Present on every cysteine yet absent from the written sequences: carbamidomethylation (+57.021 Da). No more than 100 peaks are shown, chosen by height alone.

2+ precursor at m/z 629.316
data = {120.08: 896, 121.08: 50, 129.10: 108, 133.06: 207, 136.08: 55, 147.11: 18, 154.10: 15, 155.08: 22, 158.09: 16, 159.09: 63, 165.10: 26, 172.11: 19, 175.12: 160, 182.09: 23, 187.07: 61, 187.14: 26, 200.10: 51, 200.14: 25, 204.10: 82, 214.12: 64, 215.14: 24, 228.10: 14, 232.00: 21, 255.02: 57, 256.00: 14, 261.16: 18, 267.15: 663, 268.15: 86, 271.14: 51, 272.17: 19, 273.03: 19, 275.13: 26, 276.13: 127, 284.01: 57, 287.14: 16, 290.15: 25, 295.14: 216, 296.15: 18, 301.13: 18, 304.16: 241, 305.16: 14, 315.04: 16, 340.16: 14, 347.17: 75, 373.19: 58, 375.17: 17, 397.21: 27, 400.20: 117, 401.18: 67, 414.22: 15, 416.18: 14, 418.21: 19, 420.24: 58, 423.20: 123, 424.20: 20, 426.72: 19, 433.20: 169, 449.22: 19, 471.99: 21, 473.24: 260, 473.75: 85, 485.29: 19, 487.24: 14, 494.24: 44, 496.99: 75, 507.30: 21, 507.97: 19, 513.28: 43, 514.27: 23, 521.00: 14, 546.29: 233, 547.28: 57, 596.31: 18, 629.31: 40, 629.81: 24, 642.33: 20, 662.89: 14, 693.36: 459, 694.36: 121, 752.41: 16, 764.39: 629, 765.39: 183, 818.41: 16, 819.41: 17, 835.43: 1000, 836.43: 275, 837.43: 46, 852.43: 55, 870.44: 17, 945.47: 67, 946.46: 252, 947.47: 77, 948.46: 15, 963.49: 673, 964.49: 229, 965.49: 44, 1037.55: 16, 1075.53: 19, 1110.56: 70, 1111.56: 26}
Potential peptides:
1. FFQAAFLEER, 99%
Theoretical neutral mass: 1256.6190 Da; Share of listed intensity explained: 79%; From protein: Pleckstrin (PLEK, P08567); Protein's organism: Homo sapiens; Neutral mass: 1256.617 Da
Fragment annotation: 120.08 F immonium | 121.08 F immonium isotope | 158.09 y1-NH3 | 172.11 internal QA-CO | 175.12 y1 | 200.10 internal QA | 261.16 internal FL | 267.15 a2 | 268.15 a2 isotope | 271.14 internal QAA | 276.13 internal FQ | 287.14 y2-NH3 | 290.15 internal AAF | 295.14 b2 | 296.15 b2 isotope | 304.16 y2 | 305.16 y2 isotope | 347.17 internal FQA | 416.18 y3-NH3 | 418.21 internal FQAA | 423.20 b3 | 424.20 b3 isotope | 433.20 y3 | 473.24 y8-H2O 2+ | 473.75 y8-H2O 2+ isotope | 494.24 b4 | 546.29 y4 | 693.36 y5 | 694.36 y5 isotope | 764.39 y6 | 765.39 y6 isotope | 835.43 y7 | 836.43 y7 isotope | 837.43 y7 2nd isotope | 945.47 y8-H2O | 946.46 y8-NH3 | 947.47 y8-NH3 isotope | 948.46 y8-NH3 2nd isotope | 963.49 y8 | 964.49 y8 isotope | 965.49 y8 2nd isotope | 1110.56 y9 | 1111.56 y9 isotope

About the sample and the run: Derived from Homo sapiens. Fragmentation type: HCD.